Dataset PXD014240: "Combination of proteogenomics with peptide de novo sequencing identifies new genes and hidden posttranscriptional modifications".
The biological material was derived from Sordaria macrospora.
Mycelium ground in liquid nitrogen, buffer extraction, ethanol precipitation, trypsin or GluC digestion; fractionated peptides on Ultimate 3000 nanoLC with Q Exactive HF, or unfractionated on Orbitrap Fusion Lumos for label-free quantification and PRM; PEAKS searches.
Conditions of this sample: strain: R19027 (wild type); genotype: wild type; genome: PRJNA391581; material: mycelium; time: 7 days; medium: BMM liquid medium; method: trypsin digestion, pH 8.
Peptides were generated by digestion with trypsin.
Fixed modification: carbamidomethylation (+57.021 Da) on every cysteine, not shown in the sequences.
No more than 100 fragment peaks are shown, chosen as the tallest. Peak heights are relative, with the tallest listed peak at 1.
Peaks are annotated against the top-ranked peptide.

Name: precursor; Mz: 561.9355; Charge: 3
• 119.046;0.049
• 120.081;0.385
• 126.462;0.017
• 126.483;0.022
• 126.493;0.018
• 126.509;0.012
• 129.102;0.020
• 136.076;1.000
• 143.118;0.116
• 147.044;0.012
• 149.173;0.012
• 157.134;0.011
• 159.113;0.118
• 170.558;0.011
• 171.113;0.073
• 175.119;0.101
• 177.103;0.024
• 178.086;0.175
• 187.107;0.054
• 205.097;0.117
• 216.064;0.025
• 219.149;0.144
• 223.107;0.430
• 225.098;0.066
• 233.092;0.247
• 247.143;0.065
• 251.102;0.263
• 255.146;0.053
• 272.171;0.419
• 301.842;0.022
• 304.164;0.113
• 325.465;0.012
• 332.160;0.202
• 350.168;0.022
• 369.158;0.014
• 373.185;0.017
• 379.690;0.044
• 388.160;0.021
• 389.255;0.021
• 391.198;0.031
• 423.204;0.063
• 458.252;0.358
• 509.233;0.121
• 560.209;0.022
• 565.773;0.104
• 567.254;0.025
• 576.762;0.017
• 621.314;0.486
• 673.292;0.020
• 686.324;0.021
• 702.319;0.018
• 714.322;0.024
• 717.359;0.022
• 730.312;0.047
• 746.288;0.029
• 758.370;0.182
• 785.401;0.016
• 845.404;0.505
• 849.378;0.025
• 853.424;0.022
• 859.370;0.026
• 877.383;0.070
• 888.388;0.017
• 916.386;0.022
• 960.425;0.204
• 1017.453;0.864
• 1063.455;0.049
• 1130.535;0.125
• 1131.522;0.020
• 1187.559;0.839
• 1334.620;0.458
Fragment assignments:
y1: 175.119
y2: 272.171
y3: 458.252
y4: 621.314
y5: 758.370
y5(2+): 379.690
y6: 845.404
y6(2+): 423.204
y7: 960.425
y8: 1017.453
y8(2+): 509.233
y9: 1130.535
y9(2+): 565.773
y10: 1187.559
y11: 1334.620
y12(2+): 717.359
b2: 251.102
b3: 350.168
y2-NH3: 255.146
b2-H2O: 233.092
b3-H2O: 332.160
a2: 223.107
internal-GL-CO: 143.118
internal-SV-CO: 159.113
internal-GL: 171.113
internal-FG-CO: 177.103
internal-SV: 187.107
internal-FG: 205.097
internal-VF-CO: 219.149
internal-SH: 225.098
internal-VF: 247.143
internal-VFG: 304.164
internal-SHY: 388.160
internal-SVFG: 391.198
imm(F): 120.081
imm(Y): 136.076
Sequence: YSVFGLGDSHYWPR (0.99)
Chemical formula: C80H106N20O21 | Calculated monoisotopic mass: 1682.7841 Da | Precursor error: +0.3 ppm | Matched intensity: 90% | Backbone bonds with an ion: 12 of 13 | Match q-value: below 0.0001 | Stretches of unproven order: Y1-S2